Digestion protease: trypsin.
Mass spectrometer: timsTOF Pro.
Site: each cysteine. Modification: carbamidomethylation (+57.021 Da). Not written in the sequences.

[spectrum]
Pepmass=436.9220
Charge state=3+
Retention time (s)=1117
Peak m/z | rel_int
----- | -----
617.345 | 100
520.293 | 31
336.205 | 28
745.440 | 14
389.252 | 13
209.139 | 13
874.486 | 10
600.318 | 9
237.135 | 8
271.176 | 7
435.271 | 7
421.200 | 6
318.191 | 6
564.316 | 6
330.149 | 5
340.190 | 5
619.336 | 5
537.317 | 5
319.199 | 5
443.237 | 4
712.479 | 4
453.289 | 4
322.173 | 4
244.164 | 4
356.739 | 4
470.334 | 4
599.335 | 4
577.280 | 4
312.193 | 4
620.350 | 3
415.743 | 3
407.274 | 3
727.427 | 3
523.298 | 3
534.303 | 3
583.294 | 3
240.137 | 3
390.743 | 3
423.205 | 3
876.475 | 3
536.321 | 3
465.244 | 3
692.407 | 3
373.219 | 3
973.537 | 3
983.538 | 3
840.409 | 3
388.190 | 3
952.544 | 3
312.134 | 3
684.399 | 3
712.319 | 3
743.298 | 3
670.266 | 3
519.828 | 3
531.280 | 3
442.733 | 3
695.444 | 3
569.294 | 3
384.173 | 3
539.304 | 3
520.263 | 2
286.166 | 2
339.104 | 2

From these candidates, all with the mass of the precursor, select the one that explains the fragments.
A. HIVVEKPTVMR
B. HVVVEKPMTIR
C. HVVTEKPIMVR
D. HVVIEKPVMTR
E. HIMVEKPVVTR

B = HVVVEKPMTIR.

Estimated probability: 99%
Fragment annotation: y3 at 389.252, y4 at 520.293, y5 at 617.345, y6 at 745.440, y6++ at 373.219, y7 at 874.486, b2 at 237.135, b3 at 336.205, b4 at 435.271, b5 at 564.316, b6 at 692.407, y2-NH3 at 271.176, y5-H2O at 599.335, y5-NH3 at 600.318, y6-H2O at 727.427, b3-H2O at 318.191, a2 at 209.139, a4 at 407.274, a5 at 536.321, int. PMT at 330.149